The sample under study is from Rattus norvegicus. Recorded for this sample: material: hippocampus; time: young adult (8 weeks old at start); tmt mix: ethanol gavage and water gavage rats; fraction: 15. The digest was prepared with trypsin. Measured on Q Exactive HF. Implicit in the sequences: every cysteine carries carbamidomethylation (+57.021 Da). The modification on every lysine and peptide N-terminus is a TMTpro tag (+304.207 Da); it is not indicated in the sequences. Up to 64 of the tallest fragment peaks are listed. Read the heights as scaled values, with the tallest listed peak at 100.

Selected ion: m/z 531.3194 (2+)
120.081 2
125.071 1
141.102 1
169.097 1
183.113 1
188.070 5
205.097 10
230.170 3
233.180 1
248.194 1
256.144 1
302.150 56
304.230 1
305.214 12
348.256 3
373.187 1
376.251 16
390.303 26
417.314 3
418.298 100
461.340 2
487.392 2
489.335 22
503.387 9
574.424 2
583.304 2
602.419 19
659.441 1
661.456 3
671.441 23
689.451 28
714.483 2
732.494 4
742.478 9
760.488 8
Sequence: AILSAPW, 0.90; or ALLSAPW, 0.10
Mass alone cannot separate the I and L versions.
Modified residues: only the fixed ones
Formula: C45[13C]7H81N9[15N]2O12
Intensity explained: 58%
Order not fixed by the main ion series: none
Labelled peaks (best match):
141.102 int AP-CO
169.097 int AP
205.097 y1
302.150 y2
305.214 whole tag
348.256 a1
373.187 y3
376.251 b1
461.340 a2
489.335 b2
574.424 a3
602.419 b3
661.456 a4
671.441 b4-H2O
689.451 b4
732.494 a5
742.478 b5-H2O
760.488 b5